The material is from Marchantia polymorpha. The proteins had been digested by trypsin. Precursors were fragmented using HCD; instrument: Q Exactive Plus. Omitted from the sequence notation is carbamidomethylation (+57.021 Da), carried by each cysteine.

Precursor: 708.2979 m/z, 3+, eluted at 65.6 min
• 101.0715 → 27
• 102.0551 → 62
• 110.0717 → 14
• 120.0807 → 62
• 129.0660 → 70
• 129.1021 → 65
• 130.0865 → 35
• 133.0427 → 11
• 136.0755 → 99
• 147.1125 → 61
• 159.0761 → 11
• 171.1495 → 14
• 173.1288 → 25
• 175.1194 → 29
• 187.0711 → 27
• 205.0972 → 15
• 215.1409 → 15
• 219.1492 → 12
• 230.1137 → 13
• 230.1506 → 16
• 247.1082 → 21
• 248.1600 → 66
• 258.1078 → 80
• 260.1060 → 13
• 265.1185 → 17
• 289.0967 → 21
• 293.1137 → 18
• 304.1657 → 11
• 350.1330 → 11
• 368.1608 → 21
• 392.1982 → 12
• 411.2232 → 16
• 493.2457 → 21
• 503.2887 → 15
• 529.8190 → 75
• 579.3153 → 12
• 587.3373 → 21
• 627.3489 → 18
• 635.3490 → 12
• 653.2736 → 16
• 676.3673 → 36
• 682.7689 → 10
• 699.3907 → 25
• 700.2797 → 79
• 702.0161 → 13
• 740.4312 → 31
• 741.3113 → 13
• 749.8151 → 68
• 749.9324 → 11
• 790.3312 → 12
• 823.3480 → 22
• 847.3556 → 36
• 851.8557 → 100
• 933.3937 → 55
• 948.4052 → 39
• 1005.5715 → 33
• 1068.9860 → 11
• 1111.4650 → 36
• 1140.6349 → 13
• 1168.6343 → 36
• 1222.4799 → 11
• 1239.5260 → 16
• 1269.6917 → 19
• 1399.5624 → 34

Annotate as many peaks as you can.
{"101.0715": "a2", "102.0551": "Imm-E", "110.0717": "Imm-H", "120.0807": "Imm-F", "129.0660": "b2", "129.1021": "y1-H2O", "130.0865": "y1-NH3", "133.0427": "Imm-C(cam)", "136.0755": "Imm-Y", "147.1125": "y1", "159.0761": "int(TG)", "187.0711": "int(GE)", "205.0972": "int(GF)", "230.1137": "a3", "247.1082": "int(YT-H2O)", "258.1078": "b3", "260.1060": "int(VC)", "265.1185": "int(YT)", "289.0967": "int(CQ)", "293.1137": "int(EY)", "304.1657": "int(GFV)", "350.1330": "int(GEY)", "368.1608": "int(YGF)", "392.1982": "y4", "493.2457": "y5", "653.2736": "y6", "700.2797": "y12++", "741.3113": "y13-NH3++", "749.8151": "y13++", "790.3312": "y7", "823.3480": "y14++", "847.3556": "y8", "851.8557": "y15++", "933.3937": "y16++", "948.4052": "y9", "1111.4650": "y10", "1239.5260": "y11", "1399.5624": "y12"}

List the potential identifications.
AGEYGFVCQYTGHCTGGMK
How sure: almost certain, 99%
Alternative assignments: none
Another precursor seems to contribute: LEDLRIPPAYTK (2+, m/z 708.40): y2 248.1600, y3 411.2232, y5 579.3153, b5 627.3489, y6 676.3673, b6 740.4312, b9 1005.5715, b10 1168.6343, b11 1269.6917